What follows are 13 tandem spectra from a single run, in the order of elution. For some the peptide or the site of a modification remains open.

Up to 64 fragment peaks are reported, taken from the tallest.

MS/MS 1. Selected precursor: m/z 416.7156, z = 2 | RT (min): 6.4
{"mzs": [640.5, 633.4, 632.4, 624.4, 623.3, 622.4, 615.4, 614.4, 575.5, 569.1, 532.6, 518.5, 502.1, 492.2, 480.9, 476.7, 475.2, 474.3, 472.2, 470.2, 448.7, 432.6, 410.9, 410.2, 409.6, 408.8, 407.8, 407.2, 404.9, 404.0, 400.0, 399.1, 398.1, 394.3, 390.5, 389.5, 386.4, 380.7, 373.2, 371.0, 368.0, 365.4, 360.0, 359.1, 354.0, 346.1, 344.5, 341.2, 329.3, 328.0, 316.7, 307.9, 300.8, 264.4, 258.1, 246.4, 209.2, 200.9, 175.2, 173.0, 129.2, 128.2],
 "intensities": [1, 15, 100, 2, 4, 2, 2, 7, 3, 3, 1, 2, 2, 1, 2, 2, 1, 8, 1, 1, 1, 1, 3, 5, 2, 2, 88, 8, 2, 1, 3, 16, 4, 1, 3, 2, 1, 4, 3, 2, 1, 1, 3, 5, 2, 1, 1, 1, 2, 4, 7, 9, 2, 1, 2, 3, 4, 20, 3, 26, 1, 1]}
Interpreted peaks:
* 175.2 = y1 +R
* 474.3 = y4 +NNA
* 632.4 = y6 +GT
* 316.7 = y6(2+)
* 373.2 = y7(2+) +L
* 200.9 = b2 +SL
* 359.1 = b4 +GT
* 614.4 = y6-18
* 307.9 = y6-18(2+)
* 173.0 = a2
* 407.8 = p-18(2+)
* 475.2 = y4 iso1
* 615.4 = y6-18 iso1
* 633.4 = y6 iso1
Rank 1: SLGTNNAR (95%)

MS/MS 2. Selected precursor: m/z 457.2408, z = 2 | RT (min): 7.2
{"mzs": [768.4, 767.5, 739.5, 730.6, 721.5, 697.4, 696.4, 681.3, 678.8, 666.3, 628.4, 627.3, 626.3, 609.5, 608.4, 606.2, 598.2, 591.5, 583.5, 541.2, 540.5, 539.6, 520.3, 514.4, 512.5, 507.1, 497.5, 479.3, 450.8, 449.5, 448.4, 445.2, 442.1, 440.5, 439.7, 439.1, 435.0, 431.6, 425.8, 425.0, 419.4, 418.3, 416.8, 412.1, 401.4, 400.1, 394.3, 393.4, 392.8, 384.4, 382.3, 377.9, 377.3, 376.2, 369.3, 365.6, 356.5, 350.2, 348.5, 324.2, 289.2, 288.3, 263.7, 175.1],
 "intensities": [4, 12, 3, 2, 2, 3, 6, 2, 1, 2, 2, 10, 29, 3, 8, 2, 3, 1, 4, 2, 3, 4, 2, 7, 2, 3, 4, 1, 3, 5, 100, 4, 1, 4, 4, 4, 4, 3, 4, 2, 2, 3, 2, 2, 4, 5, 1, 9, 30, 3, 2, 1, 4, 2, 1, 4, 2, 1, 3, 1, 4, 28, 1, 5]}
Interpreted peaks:
* 175.1 = y1 +R
* 288.3 = y2 +I
* 514.4 = y4 +PE
* 392.8 = y6(2+) +NR
* 626.3 = b5
* 739.5 = b6 +I
* 767.5 = y6-17
* 608.4 = b5-18
* 448.4 = p-18(2+)
* 609.5 = b5-18 iso1
* 627.3 = b5 iso1
* 768.4 = y6-17 iso1
Rank 1: ENRPEIR (55%)

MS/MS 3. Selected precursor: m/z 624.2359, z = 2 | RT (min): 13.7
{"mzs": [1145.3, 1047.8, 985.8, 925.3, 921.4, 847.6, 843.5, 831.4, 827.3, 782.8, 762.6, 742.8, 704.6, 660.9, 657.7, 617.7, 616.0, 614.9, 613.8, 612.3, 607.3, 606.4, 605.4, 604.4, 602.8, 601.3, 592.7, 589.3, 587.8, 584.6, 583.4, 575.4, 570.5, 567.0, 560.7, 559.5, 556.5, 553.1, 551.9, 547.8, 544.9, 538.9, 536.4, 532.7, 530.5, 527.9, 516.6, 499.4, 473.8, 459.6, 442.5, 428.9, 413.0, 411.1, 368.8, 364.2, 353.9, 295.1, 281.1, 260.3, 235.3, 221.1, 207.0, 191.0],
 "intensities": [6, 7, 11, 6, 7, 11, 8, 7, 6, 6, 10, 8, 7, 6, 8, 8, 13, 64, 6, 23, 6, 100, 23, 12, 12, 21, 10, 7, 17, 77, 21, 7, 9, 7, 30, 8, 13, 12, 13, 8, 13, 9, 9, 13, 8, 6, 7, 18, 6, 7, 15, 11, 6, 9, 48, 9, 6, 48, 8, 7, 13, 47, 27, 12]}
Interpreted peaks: no ion series assigned
Rank 1: none found

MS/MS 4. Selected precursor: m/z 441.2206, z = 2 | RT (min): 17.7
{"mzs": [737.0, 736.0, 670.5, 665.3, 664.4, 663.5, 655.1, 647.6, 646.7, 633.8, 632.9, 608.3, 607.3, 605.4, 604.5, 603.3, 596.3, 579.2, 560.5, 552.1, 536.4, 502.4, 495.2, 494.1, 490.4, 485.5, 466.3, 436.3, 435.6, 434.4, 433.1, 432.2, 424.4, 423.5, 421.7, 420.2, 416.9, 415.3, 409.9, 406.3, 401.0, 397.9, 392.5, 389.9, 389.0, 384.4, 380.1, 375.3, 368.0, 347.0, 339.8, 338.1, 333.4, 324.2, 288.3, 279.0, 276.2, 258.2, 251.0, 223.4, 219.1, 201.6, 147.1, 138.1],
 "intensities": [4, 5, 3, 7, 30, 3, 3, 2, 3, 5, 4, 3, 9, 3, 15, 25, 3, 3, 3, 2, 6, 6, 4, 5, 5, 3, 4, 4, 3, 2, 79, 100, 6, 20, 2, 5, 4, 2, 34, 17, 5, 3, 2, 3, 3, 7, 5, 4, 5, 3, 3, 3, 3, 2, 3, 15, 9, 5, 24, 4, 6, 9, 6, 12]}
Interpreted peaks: no ion series assigned
Rank 1: no peptide assigned

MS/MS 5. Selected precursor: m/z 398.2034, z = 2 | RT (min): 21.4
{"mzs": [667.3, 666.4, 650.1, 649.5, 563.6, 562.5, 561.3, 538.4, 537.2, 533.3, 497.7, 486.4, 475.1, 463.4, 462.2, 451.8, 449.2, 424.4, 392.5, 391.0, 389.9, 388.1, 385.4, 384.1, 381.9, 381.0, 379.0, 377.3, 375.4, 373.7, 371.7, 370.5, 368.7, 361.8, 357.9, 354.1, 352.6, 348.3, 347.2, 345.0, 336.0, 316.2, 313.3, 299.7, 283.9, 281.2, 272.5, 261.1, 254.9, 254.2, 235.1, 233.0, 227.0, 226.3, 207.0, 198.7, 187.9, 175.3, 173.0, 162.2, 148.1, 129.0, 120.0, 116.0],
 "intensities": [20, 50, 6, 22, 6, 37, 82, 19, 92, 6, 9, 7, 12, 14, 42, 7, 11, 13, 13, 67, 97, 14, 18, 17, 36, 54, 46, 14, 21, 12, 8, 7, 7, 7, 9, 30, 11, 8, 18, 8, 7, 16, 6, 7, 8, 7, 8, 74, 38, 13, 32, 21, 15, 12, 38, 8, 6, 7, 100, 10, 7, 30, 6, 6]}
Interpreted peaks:
* 347.2 = y3 +ATR
* 462.2 = y4 +D
* 561.3 = y5 +V
* 281.2 = y5(2+)
* 235.1 = b2 +FS
* 449.2 = b4 +VD
* 316.2 = b3-18
* 207.0 = a2
* 463.4 = y4 iso1
* 562.5 = y5 iso1
Rank 1: FSVDATR (45%)

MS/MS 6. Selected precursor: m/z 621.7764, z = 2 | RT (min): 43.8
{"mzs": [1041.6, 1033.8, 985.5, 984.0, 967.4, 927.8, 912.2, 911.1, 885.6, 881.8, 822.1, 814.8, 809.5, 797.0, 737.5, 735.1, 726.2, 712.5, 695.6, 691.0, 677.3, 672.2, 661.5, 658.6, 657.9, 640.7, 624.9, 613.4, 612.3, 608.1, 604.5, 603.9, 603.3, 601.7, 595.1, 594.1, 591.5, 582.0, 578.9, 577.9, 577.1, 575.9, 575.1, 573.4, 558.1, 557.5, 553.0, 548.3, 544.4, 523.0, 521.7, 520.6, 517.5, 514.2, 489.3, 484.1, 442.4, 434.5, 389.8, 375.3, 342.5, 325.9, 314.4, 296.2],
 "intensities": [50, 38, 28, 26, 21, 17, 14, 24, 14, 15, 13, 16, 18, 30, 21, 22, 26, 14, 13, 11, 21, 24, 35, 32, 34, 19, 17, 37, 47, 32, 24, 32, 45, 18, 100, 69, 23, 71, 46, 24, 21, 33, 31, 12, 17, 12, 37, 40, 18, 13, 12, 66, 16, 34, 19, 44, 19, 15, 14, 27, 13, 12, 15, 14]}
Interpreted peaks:
* 548.3 = y4
* 661.5 = y5 +L
* 809.5 = b7
* 677.3 = b6-18
Rank 1: SDESYLNMQR (45%)

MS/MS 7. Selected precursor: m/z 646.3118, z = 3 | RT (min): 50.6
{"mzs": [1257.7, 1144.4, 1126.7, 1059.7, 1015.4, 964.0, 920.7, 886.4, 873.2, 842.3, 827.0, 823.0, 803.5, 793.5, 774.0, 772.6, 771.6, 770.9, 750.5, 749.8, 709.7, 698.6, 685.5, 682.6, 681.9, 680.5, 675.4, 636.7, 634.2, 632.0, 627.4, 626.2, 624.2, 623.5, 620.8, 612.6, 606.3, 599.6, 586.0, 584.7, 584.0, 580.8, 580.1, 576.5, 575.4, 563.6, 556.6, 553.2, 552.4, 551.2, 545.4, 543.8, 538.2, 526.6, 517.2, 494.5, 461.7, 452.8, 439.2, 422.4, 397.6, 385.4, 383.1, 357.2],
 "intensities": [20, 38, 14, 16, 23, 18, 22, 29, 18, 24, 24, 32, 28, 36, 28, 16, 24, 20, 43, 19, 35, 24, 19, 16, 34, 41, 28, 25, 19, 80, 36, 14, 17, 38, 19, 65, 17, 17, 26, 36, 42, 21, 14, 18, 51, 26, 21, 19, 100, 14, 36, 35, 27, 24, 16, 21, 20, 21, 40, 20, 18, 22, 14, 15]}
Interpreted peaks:
* 439.2 = y3 +YTR
* 552.4 = y4 +L
* 680.5 = y5 +K
* 793.5 = y6 +I
* 526.6 = y8(2+) +EE
* 584.0 = y9(2+) +D
* 612.6 = y15(3+)
* 886.4 = b8
* 1015.4 = b9 +E
* 1144.4 = b10 +E
* 1257.7 = b11 +I
* 749.8 = b13(2+) +KL
* 553.2 = y4 iso1
Rank 1: TPGREDDDEEIKLYTR (99%)

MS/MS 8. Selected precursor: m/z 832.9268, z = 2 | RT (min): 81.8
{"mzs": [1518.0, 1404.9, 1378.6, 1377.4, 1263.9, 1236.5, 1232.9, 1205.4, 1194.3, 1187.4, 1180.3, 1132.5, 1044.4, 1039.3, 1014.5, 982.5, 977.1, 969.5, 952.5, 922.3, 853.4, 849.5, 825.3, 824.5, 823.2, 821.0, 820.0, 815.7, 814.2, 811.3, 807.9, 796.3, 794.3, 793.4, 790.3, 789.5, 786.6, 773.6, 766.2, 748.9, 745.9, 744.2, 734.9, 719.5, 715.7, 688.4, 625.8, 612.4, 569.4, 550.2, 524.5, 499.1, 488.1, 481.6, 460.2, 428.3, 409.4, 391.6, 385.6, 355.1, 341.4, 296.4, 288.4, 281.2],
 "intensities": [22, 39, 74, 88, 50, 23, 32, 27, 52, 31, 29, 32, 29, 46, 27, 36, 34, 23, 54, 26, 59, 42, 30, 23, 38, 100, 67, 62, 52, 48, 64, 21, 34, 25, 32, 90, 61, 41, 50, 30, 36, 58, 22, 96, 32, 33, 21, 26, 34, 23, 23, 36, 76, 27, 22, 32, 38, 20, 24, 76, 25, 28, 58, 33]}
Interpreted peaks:
* 288.4 = y2 +LR
* 460.2 = y4 +GD
* 688.4 = y6 +VE
* 789.5 = y7 +T
* 952.5 = y8 +Y
* 719.5 = y12(2+)
* 341.4 = b3 +NIL
* 1205.4 = b10
* 790.3 = y7 iso1
Rank 1: NILDEKYTVEGDLR (99%)

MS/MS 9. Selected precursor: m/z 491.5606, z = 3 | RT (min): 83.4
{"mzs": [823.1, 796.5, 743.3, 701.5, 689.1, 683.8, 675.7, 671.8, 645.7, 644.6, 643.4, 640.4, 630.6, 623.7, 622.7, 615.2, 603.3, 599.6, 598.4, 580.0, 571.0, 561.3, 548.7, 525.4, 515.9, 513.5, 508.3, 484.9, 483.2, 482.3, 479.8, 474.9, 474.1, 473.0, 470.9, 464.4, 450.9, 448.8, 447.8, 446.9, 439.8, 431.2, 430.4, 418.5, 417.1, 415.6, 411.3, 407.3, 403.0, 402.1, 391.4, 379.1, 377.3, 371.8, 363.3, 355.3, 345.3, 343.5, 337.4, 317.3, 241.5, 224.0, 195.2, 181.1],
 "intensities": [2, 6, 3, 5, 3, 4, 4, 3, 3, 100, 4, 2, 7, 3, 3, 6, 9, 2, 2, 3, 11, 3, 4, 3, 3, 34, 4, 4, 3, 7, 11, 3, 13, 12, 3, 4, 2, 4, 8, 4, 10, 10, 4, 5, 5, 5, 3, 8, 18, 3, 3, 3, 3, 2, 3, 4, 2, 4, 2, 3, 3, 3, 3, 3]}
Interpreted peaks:
* 439.8 = y7(2+)
* 513.5 = y8(2+) +F
* 571.0 = y9(2+) +D
* 644.6 = y10(2+) +F
* 431.2 = b4-17 or y7-17(2+)
Rank 1: ANFDFDDFPKEK (65%)

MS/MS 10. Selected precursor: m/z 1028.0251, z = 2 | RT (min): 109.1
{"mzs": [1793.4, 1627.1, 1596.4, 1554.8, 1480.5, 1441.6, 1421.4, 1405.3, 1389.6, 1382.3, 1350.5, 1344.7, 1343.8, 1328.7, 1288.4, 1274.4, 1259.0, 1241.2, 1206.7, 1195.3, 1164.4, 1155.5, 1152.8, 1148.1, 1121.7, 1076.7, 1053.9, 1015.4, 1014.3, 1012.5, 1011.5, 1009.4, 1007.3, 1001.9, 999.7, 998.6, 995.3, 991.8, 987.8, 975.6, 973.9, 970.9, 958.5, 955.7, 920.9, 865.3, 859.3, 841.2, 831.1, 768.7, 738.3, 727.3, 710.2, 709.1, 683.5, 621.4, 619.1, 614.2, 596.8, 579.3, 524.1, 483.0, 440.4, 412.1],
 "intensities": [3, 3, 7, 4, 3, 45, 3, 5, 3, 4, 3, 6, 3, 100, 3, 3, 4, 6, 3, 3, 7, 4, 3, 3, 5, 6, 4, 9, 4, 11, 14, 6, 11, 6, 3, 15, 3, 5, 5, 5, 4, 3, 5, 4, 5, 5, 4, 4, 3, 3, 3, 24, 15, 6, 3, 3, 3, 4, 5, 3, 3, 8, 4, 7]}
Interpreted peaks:
* 1328.7 = y12
* 1441.6 = y13 +L
* 1554.8 = y14 +L
* 614.2 = b5
* 727.3 = b6 +L
* 412.1 = b3-18
* 483.0 = b4-18
* 710.2 = b6-17
* 1164.4 = b10-18
Rank 1: EWNALLPDENAETIQIAK (90%)

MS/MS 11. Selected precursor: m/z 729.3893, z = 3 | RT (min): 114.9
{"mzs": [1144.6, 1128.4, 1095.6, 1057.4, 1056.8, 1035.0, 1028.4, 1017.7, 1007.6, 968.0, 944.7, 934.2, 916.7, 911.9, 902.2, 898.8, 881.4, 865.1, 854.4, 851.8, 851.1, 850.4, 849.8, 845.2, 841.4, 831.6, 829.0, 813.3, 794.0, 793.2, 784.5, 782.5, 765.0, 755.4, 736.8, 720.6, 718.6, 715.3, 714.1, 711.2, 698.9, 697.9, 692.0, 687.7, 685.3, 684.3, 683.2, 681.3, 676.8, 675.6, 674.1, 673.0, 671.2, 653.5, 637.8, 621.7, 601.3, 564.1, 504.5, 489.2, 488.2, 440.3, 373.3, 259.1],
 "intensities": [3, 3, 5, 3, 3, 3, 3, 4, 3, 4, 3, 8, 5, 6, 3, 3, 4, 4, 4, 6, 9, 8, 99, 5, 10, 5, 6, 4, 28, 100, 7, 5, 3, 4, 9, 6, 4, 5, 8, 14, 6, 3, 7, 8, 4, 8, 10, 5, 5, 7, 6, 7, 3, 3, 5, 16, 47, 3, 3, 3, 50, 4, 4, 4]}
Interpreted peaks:
* 488.2 = y4
* 601.3 = y5 +L
* 1057.4 = y9
* 621.7 = b12(2+)
* 736.8 = b14(2+) +MV
* 793.2 = b15(2+) +L
* 849.8 = b16(2+) +L
* 841.4 = b16-17(2+) or b16-18(2+)
* 489.2 = y4 iso1
Rank 1: TVAEAVKESDVIMVLLPDEK (90%)

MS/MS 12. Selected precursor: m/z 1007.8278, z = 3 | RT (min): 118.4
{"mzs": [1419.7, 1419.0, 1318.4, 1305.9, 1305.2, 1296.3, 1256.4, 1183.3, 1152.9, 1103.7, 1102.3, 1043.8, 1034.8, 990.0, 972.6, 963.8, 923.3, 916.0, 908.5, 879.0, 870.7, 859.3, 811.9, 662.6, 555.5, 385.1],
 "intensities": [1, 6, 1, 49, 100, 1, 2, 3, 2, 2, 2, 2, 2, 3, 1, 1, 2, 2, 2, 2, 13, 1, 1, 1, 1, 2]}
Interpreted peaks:
* 1103.7 = y10
* 1183.3 = y21(2+)
* 1305.2 = y23(2+) +PF
* 908.5 = y24(3+) +I
* 1419.0 = b12
* 870.7 = y8-17 or y23(3+)
Rank 1: ALDIPFYDQELIDEGAKESGINPEMVK (90%)

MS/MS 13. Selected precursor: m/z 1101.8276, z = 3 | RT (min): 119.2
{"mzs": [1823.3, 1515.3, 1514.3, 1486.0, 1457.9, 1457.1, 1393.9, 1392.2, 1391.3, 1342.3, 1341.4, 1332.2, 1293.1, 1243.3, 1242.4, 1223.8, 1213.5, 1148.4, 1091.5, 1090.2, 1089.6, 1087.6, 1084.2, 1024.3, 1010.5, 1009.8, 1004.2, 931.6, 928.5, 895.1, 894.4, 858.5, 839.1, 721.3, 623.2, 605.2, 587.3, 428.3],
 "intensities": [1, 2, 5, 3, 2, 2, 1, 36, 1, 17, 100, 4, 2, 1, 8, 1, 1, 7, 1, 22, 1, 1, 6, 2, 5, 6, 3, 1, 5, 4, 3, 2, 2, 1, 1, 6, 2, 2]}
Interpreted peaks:
* 858.5 = y8
* 1024.3 = y21(2+)
* 1148.4 = y23(2+) +TF
* 1242.4 = y25(2+) +GM
* 1341.4 = y27(2+) +PT
* 894.4 = y27(3+)
* 1486.0 = y30(2+) +GMT
* 1514.3 = y31(2+) +G
* 1009.8 = y31(3+)
* 1332.2 = y27-18(2+)
* 605.2 = b6-18
Rank 1: EFGGMTPTGMTFGELASMTGGGVQTPGFMGHGR (90%)

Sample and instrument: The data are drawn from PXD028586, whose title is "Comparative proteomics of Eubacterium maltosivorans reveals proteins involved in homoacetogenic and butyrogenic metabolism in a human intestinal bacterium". Taxonomy: Eubacterium maltosivorans. The digestion used trypsin. Instrument: LTQ Orbitrap (fragmentation by CID). The fragment scans are low resolution (about ±0.5 m/z).